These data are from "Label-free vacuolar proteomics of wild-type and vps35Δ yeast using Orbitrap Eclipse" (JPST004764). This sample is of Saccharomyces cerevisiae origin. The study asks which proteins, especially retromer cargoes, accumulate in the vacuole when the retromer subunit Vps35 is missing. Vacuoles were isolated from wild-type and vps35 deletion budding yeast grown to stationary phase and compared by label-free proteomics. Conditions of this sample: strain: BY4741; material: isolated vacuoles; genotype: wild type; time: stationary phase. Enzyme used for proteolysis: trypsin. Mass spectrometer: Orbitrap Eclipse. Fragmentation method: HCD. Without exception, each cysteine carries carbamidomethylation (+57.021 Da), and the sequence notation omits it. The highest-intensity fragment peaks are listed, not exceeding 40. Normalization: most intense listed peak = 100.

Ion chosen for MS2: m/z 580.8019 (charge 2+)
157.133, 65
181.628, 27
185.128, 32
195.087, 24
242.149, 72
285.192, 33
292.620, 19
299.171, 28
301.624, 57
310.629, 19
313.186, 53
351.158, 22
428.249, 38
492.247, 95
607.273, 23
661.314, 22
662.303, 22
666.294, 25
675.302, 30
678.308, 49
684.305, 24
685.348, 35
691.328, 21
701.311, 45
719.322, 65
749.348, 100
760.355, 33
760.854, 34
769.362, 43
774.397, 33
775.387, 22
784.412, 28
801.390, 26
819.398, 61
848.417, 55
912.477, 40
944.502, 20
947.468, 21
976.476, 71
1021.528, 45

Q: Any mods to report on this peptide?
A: Yes, specifically oxidation on M11.

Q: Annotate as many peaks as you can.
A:
mz,ion
492.247,y4
607.273,y5
678.308,y6
749.348,y7
848.417,y8
976.476,y10
185.128,b2
242.149,b3
313.186,b4
428.249,y4-CH4SO
685.348,y7-CH4SO
912.477,y10-CH4SO
157.133,a2
285.192,a4
299.171,int GAVA

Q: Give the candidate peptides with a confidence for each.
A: ALGAVAADPTM(ox)K
How sure: 99%
Alternatives: nothing close